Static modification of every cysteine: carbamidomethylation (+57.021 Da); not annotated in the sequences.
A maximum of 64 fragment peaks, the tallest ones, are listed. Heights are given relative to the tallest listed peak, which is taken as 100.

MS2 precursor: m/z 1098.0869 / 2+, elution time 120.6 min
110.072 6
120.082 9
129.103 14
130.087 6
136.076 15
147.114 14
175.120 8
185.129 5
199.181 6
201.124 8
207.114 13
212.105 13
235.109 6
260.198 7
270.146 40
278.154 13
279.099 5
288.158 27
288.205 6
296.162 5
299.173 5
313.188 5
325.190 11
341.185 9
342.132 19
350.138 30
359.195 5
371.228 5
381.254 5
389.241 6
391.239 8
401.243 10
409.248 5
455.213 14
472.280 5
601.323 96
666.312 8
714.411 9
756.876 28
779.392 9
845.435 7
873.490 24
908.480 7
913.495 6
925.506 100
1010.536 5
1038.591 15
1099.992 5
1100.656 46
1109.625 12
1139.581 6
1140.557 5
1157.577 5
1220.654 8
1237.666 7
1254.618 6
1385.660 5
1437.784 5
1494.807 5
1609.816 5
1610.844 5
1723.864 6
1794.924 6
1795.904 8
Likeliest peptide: SSIIANN(deam)GSIQALPNIPDEIK (confidence 0.75) / SSIIAN(deam)NGSIQALPNIPDEIK (confidence 0.20)
The doubt is over which residue is modified.
Source protein: Ribonucleoside-diphosphate reductase (RNR1, Q5A0N3); Measured neutral mass: 2194.159 Da
What each peak is (top candidate): 147.114 is y1+ +K, 260.198 is y2+ +I, 389.241 is y3+ +E, 601.323 is y5+ +PD, 714.411 is y6+ +I, 925.506 is y8+ +PN, 1038.591 is y9+ +L, 1109.625 is y10+ +A, 1237.666 is y11+ +Q, 1437.784 is y13+ +SI, 1494.807 is y14+ +G, 1723.864 is y16+ +NN(deam), 1794.924 is y17+ +A, 288.158 is b3+ +SSI, 401.243 is b4+ +I, 472.280 is b5+ +A, 1157.577 is b12+, 129.103 is y1-H2O+, 130.087 is y1-NH3+, 371.228 is y3-H2O+, 908.480 is y8-NH3+, 1220.654 is y11-NH3+, 270.146 is b3-H2O+, 1139.581 is b12-H2O+, 1140.557 is b12-NH3+, 185.129 is int(IA), 201.124 is int(SI), 212.105 is int(PN), 299.173 is int(IAN), 313.188 is int(IQA), 325.190 is int(LPN), 342.132 is int(PDE), 455.213 is int(IPDE), 666.312 is int(PNIPDE)

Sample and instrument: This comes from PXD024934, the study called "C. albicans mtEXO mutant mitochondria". The origin of the sample is Candida albicans. Experimental condition: material: isolated mitochondria; extract: FASP trypsin digest. Enzyme used for proteolysis: trypsin. Instrument = LTQ Orbitrap Elite; fragmentation = HCD.